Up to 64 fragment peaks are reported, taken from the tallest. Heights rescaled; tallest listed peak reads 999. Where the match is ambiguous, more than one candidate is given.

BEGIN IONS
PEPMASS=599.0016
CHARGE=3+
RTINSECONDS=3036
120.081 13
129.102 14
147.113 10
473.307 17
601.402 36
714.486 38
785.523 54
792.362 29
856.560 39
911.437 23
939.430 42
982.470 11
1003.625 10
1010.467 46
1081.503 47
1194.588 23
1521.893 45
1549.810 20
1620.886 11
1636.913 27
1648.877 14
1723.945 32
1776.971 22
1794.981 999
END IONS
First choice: ASDGRFASFAAIKINVK
Chance of being right: 99%
Alternatives: none found
Modified residues: none
Matched intensity: 99%
Neutral mass: 1793.983 Da
Order not fixed by the main ion series: G4-S8, I14-N15
Annotation: {"1794.981": "prec+", "785.523": "y7+", "1081.503": "b11+", "1010.467": "b10+", "1521.893": "y14+", "939.430": "b9+", "856.560": "y8+", "714.486": "y6+", "601.402": "y5+", "1723.945": "y16+", "792.362": "b8+", "1636.913": "y15+", "1194.588": "b12+", "911.437": "a9+", "1549.810": "b15+", "473.307": "y4+", "129.102": "y1-H2O+", "1648.877": "b16+", "120.081": "immonium F", "1620.886": "a16+", "982.470": "a10+", "1003.625": "y9+", "147.113": "y1+"}

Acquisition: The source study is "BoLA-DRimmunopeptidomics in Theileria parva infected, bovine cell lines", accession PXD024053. The sample derives from Bos taurus. Which protease was used? None; the peptides were measured undigested.